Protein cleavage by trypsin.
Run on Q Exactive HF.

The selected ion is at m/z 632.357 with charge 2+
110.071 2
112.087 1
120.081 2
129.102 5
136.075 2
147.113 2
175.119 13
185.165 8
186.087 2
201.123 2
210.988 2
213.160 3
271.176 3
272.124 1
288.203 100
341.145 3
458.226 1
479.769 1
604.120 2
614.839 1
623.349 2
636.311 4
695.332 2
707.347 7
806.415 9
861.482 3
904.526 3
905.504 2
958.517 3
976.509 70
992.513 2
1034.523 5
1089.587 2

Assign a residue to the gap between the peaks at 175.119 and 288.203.
A gap of 113.084 fits leucine or isoleucine (L/I), residue mass 113.084.

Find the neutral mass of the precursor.
Mass (neutral) 1262.699 Da, computed as (m/z − 1.00728) × 2.

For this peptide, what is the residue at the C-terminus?
R, arginine.

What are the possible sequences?
VLSIRYEDLR (confident)

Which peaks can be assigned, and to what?
175.119 is y1 | 288.203 is y2 | 695.332 is y5 | 213.160 is b2 | 861.482 is b7 | 976.509 is b8 | 1089.587 is b9 | 271.176 is y2-NH3 | 1034.523 is y8-NH3 | 185.165 is a2 | 623.349 is precursor-H2O^2 | 201.123 is int. LS | 112.087 is imm R-NH3 | 136.075 is imm Y

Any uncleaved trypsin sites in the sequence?
Yes: after R5 (1 in all).

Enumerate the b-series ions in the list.
b2, b7, b8 and b9.

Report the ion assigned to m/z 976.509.
For m/z 976.509, the assignment is b8: the first 8 residues (VLSIRYED), charge 1+.